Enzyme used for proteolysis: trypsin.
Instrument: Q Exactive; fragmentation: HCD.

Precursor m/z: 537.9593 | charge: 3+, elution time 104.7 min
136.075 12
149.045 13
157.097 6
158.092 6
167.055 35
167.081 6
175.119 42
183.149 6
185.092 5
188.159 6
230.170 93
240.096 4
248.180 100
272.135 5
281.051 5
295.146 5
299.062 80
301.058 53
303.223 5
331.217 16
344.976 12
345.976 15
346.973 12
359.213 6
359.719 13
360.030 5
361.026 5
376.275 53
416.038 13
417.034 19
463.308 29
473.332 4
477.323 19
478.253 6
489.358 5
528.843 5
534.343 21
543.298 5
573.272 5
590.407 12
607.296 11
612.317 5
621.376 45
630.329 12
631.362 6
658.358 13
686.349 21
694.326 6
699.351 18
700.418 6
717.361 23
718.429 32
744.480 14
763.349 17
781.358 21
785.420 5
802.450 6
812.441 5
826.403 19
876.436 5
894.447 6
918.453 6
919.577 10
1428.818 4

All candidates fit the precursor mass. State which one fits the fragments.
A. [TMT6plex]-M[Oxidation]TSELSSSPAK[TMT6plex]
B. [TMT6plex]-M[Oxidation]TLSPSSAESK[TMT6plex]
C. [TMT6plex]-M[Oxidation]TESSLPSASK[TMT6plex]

Option C, [TMT6plex]-M[Oxidation]TESSLPSASK[TMT6plex].

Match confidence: near certain
Peak annotations: tag ion = 230.170 | y5 2+ = 359.719 | y1 = 376.275 | y2 = 463.308 | b2 = 478.253 | y3 = 534.343 | b3-CH4SO = 543.298 | b3 = 607.296 | y4 = 621.376 | b4-CH4SO = 630.329 | b4 = 694.326 | y5-H2O = 700.418 | b5-CH4SO = 717.361 | y5 = 718.429 | b5-H2O = 763.349 | b5 = 781.358 | b6-H2O = 876.436 | b6 = 894.447